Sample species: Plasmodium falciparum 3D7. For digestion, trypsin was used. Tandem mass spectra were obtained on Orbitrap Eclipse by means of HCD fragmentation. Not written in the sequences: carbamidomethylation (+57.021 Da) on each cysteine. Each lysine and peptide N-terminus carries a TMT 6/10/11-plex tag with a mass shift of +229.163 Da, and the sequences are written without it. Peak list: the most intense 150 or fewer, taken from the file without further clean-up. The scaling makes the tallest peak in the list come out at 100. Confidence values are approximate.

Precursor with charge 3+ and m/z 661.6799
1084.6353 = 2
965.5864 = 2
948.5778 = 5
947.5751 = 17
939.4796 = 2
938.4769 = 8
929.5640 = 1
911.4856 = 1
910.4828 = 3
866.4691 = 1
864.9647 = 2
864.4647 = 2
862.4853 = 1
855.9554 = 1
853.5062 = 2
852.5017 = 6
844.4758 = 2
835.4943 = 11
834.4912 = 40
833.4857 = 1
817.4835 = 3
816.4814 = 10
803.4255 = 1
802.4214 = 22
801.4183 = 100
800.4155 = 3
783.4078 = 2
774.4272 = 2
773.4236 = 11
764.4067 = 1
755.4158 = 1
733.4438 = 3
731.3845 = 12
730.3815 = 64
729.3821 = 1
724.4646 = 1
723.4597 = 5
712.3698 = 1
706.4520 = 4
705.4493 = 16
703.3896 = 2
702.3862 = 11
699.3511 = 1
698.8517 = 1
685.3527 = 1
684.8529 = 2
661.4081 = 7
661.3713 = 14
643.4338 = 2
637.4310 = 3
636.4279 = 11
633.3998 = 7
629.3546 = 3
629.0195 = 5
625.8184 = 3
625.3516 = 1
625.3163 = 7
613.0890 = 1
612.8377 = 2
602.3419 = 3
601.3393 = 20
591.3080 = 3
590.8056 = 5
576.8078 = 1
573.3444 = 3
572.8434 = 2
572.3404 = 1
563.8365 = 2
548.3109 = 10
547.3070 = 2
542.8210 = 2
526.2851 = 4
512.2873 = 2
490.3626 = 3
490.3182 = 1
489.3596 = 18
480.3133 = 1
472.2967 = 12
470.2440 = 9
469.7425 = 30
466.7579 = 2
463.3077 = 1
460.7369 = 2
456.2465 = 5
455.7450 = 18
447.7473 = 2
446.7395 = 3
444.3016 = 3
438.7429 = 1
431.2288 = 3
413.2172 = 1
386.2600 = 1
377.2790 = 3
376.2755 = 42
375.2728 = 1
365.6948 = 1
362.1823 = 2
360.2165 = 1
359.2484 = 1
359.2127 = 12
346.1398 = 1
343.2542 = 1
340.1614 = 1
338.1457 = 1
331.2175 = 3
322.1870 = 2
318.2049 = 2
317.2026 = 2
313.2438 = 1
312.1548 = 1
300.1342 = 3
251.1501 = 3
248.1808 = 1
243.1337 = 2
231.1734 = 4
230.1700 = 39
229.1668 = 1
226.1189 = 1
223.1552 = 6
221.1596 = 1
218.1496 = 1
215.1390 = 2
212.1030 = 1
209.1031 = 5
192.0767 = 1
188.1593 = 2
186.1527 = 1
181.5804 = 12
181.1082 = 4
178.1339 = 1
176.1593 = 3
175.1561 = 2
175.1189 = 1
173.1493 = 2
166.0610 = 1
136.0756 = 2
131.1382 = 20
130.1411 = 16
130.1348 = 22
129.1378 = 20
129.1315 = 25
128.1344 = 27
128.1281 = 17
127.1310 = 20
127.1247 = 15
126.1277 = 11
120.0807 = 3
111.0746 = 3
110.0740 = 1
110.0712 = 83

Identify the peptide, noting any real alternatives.
EIEEAHIES[Phospho]FIK - 99%

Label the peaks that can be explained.
* 110.0712 = Imm-H
* 111.0746 = Imm-H isotope
* 120.0807 = Imm-F
* 126.1277 = tag reporter
* 127.1247 = tag reporter
* 127.1310 = tag reporter
* 128.1281 = tag reporter
* 128.1344 = tag reporter
* 129.1315 = tag reporter
* 129.1378 = tag reporter
* 130.1348 = tag reporter
* 130.1411 = tag reporter
* 131.1382 = tag reporter
* 181.1082 = int AH-CO
* 209.1031 = int AH
* 215.1390 = int IE-CO
* 223.1552 = int HI-CO
* 230.1700 = cleaved tag
* 231.1734 = cleaved tag isotope
* 243.1337 = int IE
* 251.1501 = int HI
* 322.1870 = int AHI
* 331.2175 = a1+
* 338.1457 = int EAH
* 359.2127 = b1+
* 359.2484 = y1-NH3+
* 360.2165 = b1+ isotope
* 376.2755 = y1+
* 377.2790 = y1+ isotope
* 444.3016 = a2+
* 460.7369 = b6-H2O++
* 469.7425 = b6++
* 470.2440 = b6++ isotope
* 472.2967 = b2+
* 489.3596 = y2+
* 490.3626 = y2+ isotope
* 526.2851 = b7++
* 542.8210 = y7-H3PO4++
* 573.3444 = a3+
* 590.8056 = b8++
* 591.3080 = b8++ isotope
* 601.3393 = b3+
* 602.3419 = b3+ isotope
* 625.3163 = b9-H3PO4++
* 625.8184 = b9-H3PO4++ isotope
* 629.0195 = prec-H3PO4+++
* 629.3546 = prec-H3PO4+++ isotope
* 636.4279 = y3+
* 637.4310 = y3+ isotope
* 698.8517 = b10-H3PO4++
* 699.3511 = b10-H3PO4++ isotope
* 702.3862 = a4+
* 703.3896 = a4+ isotope
* 705.4493 = y4-H3PO4+
* 706.4520 = y4-H3PO4+ isotope
* 712.3698 = b4-H2O+
* 730.3815 = b4+
* 731.3845 = b4+ isotope
* 773.4236 = a5+
* 774.4272 = a5+ isotope
* 783.4078 = b5-H2O+
* 801.4183 = b5+
* 802.4214 = b5+ isotope
* 803.4255 = b5+ 2nd isotope
* 834.4912 = y5-H3PO4+
* 835.4943 = y5-H3PO4+ isotope
* 910.4828 = a6+
* 911.4856 = a6+ isotope
* 938.4769 = b6+
* 939.4796 = b6+ isotope
* 947.5751 = y6-H3PO4+
* 948.5778 = y6-H3PO4+ isotope
* 1084.6353 = y7-H3PO4+

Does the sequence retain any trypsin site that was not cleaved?
No, none.

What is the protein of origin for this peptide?
Telomere length and silencing protein 1, putative (PF3D7_1468200, Q8IKF5), residues 106 to 117.